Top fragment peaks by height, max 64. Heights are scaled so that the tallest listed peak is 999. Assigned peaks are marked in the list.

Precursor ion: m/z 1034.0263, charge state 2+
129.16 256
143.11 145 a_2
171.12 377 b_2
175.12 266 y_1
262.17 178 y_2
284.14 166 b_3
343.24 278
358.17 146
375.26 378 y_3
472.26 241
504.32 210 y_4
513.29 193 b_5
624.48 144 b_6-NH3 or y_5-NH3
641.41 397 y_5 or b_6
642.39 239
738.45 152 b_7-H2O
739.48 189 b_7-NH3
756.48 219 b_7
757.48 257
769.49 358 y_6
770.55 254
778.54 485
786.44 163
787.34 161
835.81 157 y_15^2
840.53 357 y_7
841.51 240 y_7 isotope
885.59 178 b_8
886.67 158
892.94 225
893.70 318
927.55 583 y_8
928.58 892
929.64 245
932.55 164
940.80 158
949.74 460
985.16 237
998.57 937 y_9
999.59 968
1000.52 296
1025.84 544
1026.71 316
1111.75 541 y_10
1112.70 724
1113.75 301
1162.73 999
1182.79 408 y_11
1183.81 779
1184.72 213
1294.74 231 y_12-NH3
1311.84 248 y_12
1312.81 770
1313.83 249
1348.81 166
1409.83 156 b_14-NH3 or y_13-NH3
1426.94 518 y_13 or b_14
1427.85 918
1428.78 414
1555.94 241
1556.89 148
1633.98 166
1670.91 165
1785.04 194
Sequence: VALNDKDEALASAQHELSR
Match probability: 0.99
Mods: none
Chemical formula: C86H143N27O32
Monoisotopic mass: 2066.0392 Da
Error: -0.6 ppm
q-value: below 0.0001
Measured neutral mass: 2066.038 Da

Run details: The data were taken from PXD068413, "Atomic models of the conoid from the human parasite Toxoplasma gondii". Derived from Toxoplasma gondii. The proteins underwent trypsin digestion. Note that the instrument was Orbitrap Eclipse. Fragment tolerance: 0.5 m/z.